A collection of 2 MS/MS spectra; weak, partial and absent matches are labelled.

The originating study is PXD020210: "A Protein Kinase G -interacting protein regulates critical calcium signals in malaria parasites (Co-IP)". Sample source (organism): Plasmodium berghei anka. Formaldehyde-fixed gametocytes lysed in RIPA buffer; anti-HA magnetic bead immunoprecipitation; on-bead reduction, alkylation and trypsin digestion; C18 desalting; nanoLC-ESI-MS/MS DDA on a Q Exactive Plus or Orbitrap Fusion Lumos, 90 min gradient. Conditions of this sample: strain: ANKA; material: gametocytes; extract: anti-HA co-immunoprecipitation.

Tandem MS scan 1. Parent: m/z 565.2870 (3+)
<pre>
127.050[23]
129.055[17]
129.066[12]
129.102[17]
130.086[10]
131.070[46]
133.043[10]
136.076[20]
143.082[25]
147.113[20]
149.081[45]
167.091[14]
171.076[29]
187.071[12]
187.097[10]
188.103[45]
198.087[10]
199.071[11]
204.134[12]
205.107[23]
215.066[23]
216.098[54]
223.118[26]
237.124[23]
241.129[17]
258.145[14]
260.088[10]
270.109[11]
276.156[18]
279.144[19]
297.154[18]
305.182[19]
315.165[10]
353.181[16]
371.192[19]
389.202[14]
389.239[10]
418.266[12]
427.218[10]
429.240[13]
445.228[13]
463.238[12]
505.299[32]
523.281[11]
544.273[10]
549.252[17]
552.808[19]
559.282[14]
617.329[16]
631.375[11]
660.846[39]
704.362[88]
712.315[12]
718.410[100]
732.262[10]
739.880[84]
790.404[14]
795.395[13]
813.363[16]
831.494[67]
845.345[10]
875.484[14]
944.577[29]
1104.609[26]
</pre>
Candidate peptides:
1. NTASSEC(+57.02)LISNKIEK | confident
Mass error: +2.3 ppm | Explained intensity: 54% | Cleavages seen: 13 of 14 | Neutral mass: 1692.839 Da
Peak annotations:
ion	m/z
y1-H2O	129.10
y1-NH3	130.09
C(cam) immonium	133.04
y1	147.11
a2	188.10
b2-H2O	198.09
b2-NH3	199.07
b2	216.10
y2-H2O	258.15
b3-NH3	270.11
y2	276.16
ISN-H2O internal	297.15
ISN internal	315.17
y3	389.24
y9++	552.81
precursor-H2O+++	559.28
y10++	617.33
y5	631.38
y11++	660.85
y12++	704.36
y6	718.41
b7-H2O	732.26
y13++	739.88
y14++	790.40
y7	831.49
b8-H2O	845.35
y8	944.58
y9	1104.61

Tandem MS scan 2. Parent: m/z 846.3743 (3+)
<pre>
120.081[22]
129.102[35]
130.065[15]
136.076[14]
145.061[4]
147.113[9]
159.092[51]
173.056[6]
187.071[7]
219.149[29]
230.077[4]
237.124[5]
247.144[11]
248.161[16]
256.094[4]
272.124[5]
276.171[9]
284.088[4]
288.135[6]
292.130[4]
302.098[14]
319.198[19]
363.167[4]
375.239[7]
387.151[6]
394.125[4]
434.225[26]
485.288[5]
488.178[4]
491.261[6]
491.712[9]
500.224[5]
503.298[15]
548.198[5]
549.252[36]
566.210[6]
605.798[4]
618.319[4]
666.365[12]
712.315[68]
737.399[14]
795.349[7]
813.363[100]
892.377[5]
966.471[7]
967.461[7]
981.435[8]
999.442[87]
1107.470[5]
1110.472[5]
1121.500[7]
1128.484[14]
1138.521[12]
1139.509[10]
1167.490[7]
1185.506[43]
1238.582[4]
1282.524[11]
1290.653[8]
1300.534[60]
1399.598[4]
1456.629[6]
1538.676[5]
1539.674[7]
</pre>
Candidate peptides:
1. VFKQYANDN(+0.98)GVDGEWTYDDATK | leaning
2. VFKQYAN(+0.98)DNGVDGEWTYDDATK | doubtful
Localization is not certain.
Neutral mass: 2536.101 Da
Peak annotations for the leading candidate:
ion	m/z
F immonium	120.08
y1-H2O	129.10
Y immonium	136.08
N(+0.98)G-CO internal	145.06
y1	147.11
W immonium	159.09
N(+0.98)G internal	173.06
GE internal	187.07
a2	219.15
ND internal	230.08
b2	247.14
y2	248.16
N(+0.98)GV internal	272.12
FK internal	276.17
DGE-H2O internal	284.09
WT internal	288.14
QY internal	292.13
DGE internal	302.10
y3	319.20
QYA internal	363.17
b3	375.24
DN(+0.98)GV internal	387.15
YDD internal	394.13
y4	434.23
b4-H2O	485.29
DGEW internal	488.18
KQYA internal	491.26
y8-NH3++	491.71
y8++	500.22
b4	503.30
y5	549.25
b5	666.37
y6	712.32
b6	737.40
y7-H2O	795.35
y7	813.36
b8	966.47
b8 isotope	967.46
y8-H2O	981.44
y8	999.44
y9-H2O	1110.47
b10-NH3	1121.50
y9	1128.48
b10	1138.52
b10 isotope	1139.51
y10-H2O	1167.49
y10	1185.51
y11-H2O	1282.52
y11	1300.53
y12	1399.60
y13	1456.63
b14	1538.68
b14 isotope	1539.67